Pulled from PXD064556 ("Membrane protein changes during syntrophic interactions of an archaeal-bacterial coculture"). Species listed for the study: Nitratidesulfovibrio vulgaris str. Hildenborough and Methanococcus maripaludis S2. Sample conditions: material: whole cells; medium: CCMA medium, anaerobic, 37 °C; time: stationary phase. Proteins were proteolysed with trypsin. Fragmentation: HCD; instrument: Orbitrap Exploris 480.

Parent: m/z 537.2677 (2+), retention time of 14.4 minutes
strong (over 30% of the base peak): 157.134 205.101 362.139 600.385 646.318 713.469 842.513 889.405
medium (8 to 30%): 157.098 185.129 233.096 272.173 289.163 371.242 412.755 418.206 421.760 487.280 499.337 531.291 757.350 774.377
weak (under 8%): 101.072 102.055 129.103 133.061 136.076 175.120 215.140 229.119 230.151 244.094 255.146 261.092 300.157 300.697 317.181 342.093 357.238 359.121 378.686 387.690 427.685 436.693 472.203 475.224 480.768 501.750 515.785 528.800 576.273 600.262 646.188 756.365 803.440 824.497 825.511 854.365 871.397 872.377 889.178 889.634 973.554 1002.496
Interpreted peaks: 175.120 y1 +R, 289.163 y2 +N, 418.206 y3 +E, 531.291 y4 +I, 646.318 y5 +D, 774.377 y6 +Q, 387.690 y6^2+, 889.405 y7 +D, 1002.496 y8 +L, 501.750 y8^2+, 185.129 b2 +AL, 300.157 b3 +D, 756.365 y6-18, 757.350 y6-17, 378.686 y6-18^2+, 871.397 y7-18, 872.377 y7-17, 436.693 y7-17^2+, 157.134 a2, 229.119 internal LD, 244.094 internal DQ, 359.121 internal DQD, 472.203 internal LDQD, 101.072 imm(Q), 102.055 imm(E)
Candidates:
- ALDQDIENR 99%
Mods: none
Error: +5.5 ppm
Cleavages seen: 8 of 8
Source protein: ATP synthase subunit alpha (atpA, Q72E02)
Location: 480-488
Measured neutral mass: 1072.521 Da
Likely also present: TMEITKVPR (2+, m/z 537.81): 233.096 b2, 272.173 y2, 362.139 b3, 371.242 y3, 475.224 b4, 499.337 y4, 576.273 b5, 600.385 y5, 713.469 y6, 803.440 b7, 842.513 y7, 973.554 y8